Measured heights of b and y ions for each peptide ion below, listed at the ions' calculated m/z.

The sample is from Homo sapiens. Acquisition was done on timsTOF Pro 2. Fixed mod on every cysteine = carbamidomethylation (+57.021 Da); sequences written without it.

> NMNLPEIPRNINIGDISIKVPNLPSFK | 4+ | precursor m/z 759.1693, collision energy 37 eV
m/z 246.091: 54 "b2"
m/z 473.218: 57 "b4"
m/z 515.308: 52 "y9++"
m/z 671.908: 100 "y12++"
m/z 705.393: 54 "y6"
m/z 729.422: 55 "y13++"
m/z 760.406: 43 "b13++"
m/z 788.917: 5 "b14++"
m/z 802.446: 34 "y7"
m/z 901.514: 18 "y8"
m/z 985.060: 82 "y18++"
m/z 1029.609: 41 "y9"
m/z 1065.551: 39 "b9"
m/z 1111.636: 73 "y20++"
m/z 1142.693: 28 "y10"
m/z 1229.725: 30 "y11"

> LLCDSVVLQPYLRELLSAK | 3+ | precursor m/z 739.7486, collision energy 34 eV
m/z 227.175: 20 "b2"
m/z 387.206: 38 "b3"
m/z 502.233: 25 "b4"
m/z 589.265: 28 "b5"
m/z 595.351: 45 "y10++"
m/z 659.380: 94 "y11++"
m/z 660.393: 32 "y6"
m/z 688.333: 23 "b6"
m/z 715.922: 34 "y12++"
m/z 765.456: 100 "y13++"
m/z 779.427: 41 "b13++"
m/z 787.402: 30 "b7"
m/z 814.990: 62 "y14++"
m/z 816.494: 35 "y7"
m/z 858.506: 54 "y15++"
m/z 900.486: 30 "b8"
m/z 900.490: 4 "b15++"
m/z 916.020: 51 "y16++"
m/z 996.035: 41 "y17++"
m/z 1052.577: 14 "y18++"
m/z 1189.694: 14 "y10"
m/z 1317.753: 18 "y11"
m/z 1430.837: 15 "y12"

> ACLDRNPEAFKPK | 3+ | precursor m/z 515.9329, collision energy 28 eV
m/z 244.166: 35 "y2"
m/z 372.261: 16 "y3"
m/z 408.734: 30 "y7++"
m/z 519.329: 25 "y4"
m/z 590.366: 28 "y5"
m/z 601.320: 26 "y10++"
m/z 657.862: 100 "y11++"
m/z 730.330: 50 "b6"
m/z 737.877: 28 "y12++"
m/z 956.425: 19 "b8"
m/z 1027.463: 14 "b9"

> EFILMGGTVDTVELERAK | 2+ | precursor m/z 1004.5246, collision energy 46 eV
m/z 277.118: 90 "b2"
m/z 390.202: 100 "b3"
m/z 503.286: 33 "b4"
m/z 503.294: 67 "y4"
m/z 745.420: 71 "y6"
m/z 948.486: 62 "b9"
m/z 1060.563: 7 "y9"
m/z 1374.722: 27 "y13"

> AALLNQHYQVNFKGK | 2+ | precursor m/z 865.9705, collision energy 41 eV
m/z 256.166: 98 "b3"
m/z 332.229: 82 "y3"
m/z 479.298: 100 "y4"
m/z 593.341: 78 "y5"
m/z 692.409: 86 "y6"
m/z 748.410: 67 "b7"
m/z 820.468: 61 "y7"
m/z 911.473: 29 "b8"
m/z 983.531: 12 "y8"
m/z 1039.532: 77 "b9"
m/z 1120.590: 62 "y9"
m/z 1138.600: 67 "b10"
m/z 1248.648: 83 "y10"
m/z 1252.643: 15 "b11"
m/z 1362.691: 68 "y11"
m/z 1399.712: 27 "b12"

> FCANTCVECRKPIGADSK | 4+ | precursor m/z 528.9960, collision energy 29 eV
m/z 234.145: 61 "y2"
m/z 308.106: 78 "b2"
m/z 349.172: 48 "y3"
m/z 379.143: 36 "b3"
m/z 477.230: 49 "y5"
m/z 493.186: 63 "b4"
m/z 566.301: 62 "y10++"
m/z 590.314: 31 "y6"
m/z 594.234: 25 "b5"
m/z 630.822: 44 "y11++"
m/z 680.356: 61 "y12++"
m/z 687.367: 57 "y7"
m/z 754.265: 28 "b6"
m/z 760.371: 29 "y13++"
m/z 810.895: 60 "y14++"
m/z 815.462: 4 "y8"
m/z 847.384: 36 "b14++"
m/z 853.333: 25 "b7"
m/z 867.917: 100 "y15++"
m/z 903.435: 50 "y16++"
m/z 971.563: 39 "y9"

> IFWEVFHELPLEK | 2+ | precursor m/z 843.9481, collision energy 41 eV
m/z 447.239: 42 "b3"
m/z 486.292: 100 "y4"
m/z 576.282: 34 "b4"
m/z 599.376: 29 "y5"
m/z 675.350: 25 "b5"
m/z 728.419: 42 "y6"
m/z 822.419: 48 "b6"
m/z 865.478: 51 "y7"
m/z 959.477: 24 "b7"
m/z 1012.546: 24 "y8"
m/z 1088.520: 22 "b8"
m/z 1111.615: 23 "y9"
m/z 1201.604: 24 "b9"
m/z 1240.657: 15 "y10"
m/z 1298.657: 33 "b10"
m/z 1411.741: 9 "b11"
m/z 1426.737: 12 "y11"

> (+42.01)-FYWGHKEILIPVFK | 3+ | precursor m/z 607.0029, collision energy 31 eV
m/z 294.181: 49 "y2"
m/z 367.158: 41 "b5++"
m/z 393.250: 77 "y3"
m/z 490.302: 29 "y4"
m/z 603.386: 46 "y5"
m/z 612.379: 49 "y10++"
m/z 640.890: 32 "y11++"
m/z 716.471: 41 "y6"
m/z 733.930: 100 "y12++"
m/z 815.461: 86 "y13++"
m/z 829.555: 47 "y7"
m/z 958.597: 91 "y8"
m/z 1086.692: 44 "y9"
m/z 1280.772: 15 "y11"

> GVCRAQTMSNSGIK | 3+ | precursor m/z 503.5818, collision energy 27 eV
m/z 260.197: 7 "y2"
m/z 317.218: 13 "y3"
m/z 336.666: 21 "b6++"
m/z 404.250: 8 "y4"
m/z 473.229: 12 "b4"
m/z 518.293: 10 "y5"
m/z 544.266: 14 "b5"
m/z 596.809: 21 "y11++"
m/z 605.325: 48 "y6"
m/z 672.325: 22 "b6"
m/z 676.824: 100 "y12++"
m/z 736.366: 11 "y7"
m/z 773.372: 10 "b7"
m/z 837.413: 24 "y8"
m/z 904.413: 6 "b8"
m/z 965.472: 8 "y9"
m/z 1036.509: 15 "y10"
m/z 1105.488: 21 "b10"